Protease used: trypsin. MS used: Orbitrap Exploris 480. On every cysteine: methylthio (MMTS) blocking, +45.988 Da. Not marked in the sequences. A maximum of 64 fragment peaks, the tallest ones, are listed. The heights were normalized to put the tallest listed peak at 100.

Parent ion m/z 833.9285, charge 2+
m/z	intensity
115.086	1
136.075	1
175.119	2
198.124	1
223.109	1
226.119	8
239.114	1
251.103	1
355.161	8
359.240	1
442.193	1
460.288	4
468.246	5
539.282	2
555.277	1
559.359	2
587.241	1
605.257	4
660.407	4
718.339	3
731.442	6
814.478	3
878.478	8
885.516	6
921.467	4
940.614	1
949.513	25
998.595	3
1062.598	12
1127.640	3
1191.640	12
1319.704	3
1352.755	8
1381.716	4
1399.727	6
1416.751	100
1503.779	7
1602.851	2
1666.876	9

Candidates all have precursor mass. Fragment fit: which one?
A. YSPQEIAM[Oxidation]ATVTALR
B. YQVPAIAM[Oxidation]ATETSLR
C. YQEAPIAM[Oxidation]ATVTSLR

Selected: A, YSPQEIAM[Oxidation]ATVTALR. Matched b and y ions per candidate: 16 for A, 2 for B and 2 for C.

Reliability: very strong
Peak identities:
ion	m/z
Y immonium	136.075
y1	175.119
PQ-CO internal	198.124
a2	223.109
PQ internal	226.119
b2	251.103
PQE internal	355.161
y3	359.240
SPQE internal	442.193
y4	460.288
PQEI internal	468.246
PQEIA internal	539.282
y5	559.359
b5-H2O	587.241
b5	605.257
y6	660.407
b6	718.339
y7	731.442
y8-CH4SO	814.478
y8	878.478
y9-CH4SO	885.516
y9	949.513
y10-CH4SO	998.595
y10	1062.598
y11-CH4SO	1127.640
y11	1191.640
y12	1319.704
y13-CH4SO	1352.755
y13-NH3	1399.727
y13	1416.751
y14	1503.779